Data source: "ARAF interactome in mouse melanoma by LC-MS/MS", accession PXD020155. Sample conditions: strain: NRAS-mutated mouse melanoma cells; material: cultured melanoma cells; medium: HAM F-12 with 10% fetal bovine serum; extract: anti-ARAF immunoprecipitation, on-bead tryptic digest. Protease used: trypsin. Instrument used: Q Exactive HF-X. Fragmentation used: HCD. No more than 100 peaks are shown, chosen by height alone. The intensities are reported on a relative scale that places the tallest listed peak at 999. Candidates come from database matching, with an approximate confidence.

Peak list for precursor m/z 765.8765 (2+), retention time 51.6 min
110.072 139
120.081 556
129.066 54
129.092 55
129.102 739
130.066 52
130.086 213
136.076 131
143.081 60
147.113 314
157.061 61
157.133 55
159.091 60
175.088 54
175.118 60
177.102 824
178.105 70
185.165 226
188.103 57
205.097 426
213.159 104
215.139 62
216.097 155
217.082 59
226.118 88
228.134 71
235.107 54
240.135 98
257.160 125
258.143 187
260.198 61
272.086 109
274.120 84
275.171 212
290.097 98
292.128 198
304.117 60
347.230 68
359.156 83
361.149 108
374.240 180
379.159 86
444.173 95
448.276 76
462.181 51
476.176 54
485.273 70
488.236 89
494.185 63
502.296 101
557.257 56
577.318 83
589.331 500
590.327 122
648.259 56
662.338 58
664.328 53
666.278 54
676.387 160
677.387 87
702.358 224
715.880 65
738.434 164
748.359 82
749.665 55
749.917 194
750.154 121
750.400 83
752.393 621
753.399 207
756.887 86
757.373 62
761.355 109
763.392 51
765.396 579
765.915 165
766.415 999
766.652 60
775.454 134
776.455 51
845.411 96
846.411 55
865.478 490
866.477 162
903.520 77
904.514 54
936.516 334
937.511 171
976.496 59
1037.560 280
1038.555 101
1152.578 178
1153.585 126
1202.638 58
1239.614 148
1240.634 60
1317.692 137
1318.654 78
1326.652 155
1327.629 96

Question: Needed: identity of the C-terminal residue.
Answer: Lysine, symbol K.

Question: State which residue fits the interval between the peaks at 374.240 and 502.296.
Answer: Observed 128.056, residue mass 128.059, matched to glutamine (Q).

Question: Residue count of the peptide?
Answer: Its length is 14 residues.

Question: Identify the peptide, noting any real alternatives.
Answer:
1) GFSSDTALYSQVQK [firm]

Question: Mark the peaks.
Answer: a2 = 177.102, y1-H2O = 129.102, y6 = 752.393, imm F = 120.081, y5 = 589.331, y7 = 865.478, b2 = 205.097, y8 = 936.516, y1 = 147.113, y9 = 1037.560, y1-NH3 = 130.086, y2 = 275.171, y6 13C = 753.399, b3 = 292.128, y2-NH3 = 258.143, y3 = 374.240, y10 = 1152.578, y8 13C = 937.511, y7 13C = 866.477, y12 = 1326.652, internal SQ = 216.097, y11 = 1239.614, imm Y = 136.076, y10 13C = 1153.585, y2-H2O = 257.160, internal SSD-H2O = 272.086, b4-H2O = 361.149, y9 13C = 1038.555, y4 = 502.296, internal SSD = 290.097, b4 = 379.159, b3-H2O = 274.120, internal QV = 228.134, a2 13C = 178.105, y4-NH3 = 485.273, b5 = 494.185, internal DT = 217.082, internal SQ-CO = 188.103, b7-H2O = 648.259, b5-H2O = 476.176, b7 = 666.278, internal FS = 235.107

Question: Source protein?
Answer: Docking protein 1 (Dok1, P97465), residues 442 to 455.

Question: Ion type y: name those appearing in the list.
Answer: y1, y2, y3, y4, y5, y6, y7, y8, y9, y10, y11 and y12.

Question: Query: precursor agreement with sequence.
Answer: Computed m/z 765.8754, giving +1.5 ppm error.